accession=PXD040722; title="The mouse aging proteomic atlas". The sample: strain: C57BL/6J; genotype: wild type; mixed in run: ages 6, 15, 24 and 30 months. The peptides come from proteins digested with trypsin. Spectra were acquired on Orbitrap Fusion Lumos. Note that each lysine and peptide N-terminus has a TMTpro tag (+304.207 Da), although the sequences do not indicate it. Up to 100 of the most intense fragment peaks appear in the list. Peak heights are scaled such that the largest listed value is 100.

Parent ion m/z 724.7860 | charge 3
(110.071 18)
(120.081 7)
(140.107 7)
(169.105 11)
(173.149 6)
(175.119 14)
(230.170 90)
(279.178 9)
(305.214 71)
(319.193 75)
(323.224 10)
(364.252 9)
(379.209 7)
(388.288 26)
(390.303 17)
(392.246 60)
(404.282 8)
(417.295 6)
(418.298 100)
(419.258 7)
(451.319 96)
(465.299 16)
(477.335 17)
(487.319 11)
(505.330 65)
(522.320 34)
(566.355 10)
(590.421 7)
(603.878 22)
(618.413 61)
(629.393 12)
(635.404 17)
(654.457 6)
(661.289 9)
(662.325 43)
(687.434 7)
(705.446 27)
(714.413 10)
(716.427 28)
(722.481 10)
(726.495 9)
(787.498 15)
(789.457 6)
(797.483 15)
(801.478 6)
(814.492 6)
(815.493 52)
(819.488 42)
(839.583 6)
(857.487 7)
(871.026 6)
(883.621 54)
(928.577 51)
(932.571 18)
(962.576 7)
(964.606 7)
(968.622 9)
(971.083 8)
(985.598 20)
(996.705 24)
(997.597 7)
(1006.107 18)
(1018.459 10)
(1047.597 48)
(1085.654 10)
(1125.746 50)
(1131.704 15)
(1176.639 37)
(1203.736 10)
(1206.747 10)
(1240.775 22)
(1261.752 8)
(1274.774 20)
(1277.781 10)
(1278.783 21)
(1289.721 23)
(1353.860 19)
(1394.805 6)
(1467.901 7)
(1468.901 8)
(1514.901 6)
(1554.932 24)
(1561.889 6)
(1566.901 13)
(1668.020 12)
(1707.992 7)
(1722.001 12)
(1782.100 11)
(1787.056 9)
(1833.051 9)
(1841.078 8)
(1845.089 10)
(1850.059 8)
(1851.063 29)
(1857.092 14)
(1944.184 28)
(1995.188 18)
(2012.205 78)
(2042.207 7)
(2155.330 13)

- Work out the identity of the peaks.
  * 451.32 = y1+
* 883.62 = y2+
* 996.71 = y3+
* 1125.75 = y4+
* 1240.78 = y5+
* 1353.86 = y6+
* 1467.90 = y7+
* 1554.93 = y8+
* 1668.02 = y9+
* 392.25 = b1+
* 505.33 = b2+
* 618.41 = b3+
* 705.45 = b4+
* 819.49 = b5+
* 932.57 = b6+
* 1047.60 = b7+
* 1176.64 = b8+
* 1289.72 = b9+
* 487.32 = b2-H2O+
* 687.43 = b4-H2O+
* 801.48 = b5-H2O+
* 364.25 = a1+
* 477.34 = a2+
* 590.42 = a3+
* 305.21 = intact tag
* 1468.90 = y7+ isotope

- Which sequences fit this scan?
  SLLSNLDEIKK
Confidence in the match: very strong
Not ruled out: n/a